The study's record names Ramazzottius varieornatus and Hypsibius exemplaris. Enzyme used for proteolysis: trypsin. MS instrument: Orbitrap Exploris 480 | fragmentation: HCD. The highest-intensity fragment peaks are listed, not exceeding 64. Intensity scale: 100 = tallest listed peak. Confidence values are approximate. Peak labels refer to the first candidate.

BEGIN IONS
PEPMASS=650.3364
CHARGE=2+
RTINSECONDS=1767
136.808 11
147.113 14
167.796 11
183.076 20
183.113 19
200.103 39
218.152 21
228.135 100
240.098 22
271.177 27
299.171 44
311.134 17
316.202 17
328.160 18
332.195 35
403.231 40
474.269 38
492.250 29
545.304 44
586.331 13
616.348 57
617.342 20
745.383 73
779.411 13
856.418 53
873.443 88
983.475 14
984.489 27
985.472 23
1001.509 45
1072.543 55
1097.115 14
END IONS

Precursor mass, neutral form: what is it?
Take the m/z, subtract 1.00728, multiply what remains by 2, and you get 1298.658 Da.

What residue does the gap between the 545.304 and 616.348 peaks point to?
Difference 71.044, in line with alanine (A) (residue mass 71.037).

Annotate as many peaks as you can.
147.11,y1 +K
218.15,y2 +A
332.20,y3 +N
403.23,y4 +A
474.27,y5 +A
545.30,y6 +A
616.35,y7 +A
745.38,y8 +Q[Deamidated]
873.44,y9 +Q
1001.51,y10 +Q
1072.54,y11 +A
228.14,b3 +AGV
299.17,b4 +A
856.42,y9-NH3
984.49,y10-NH3
271.18,a4
200.10,int AQ
328.16,int AQQ

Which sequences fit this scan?
AGVAQQQ[Deamidated]AAAANAK
How sure: 98%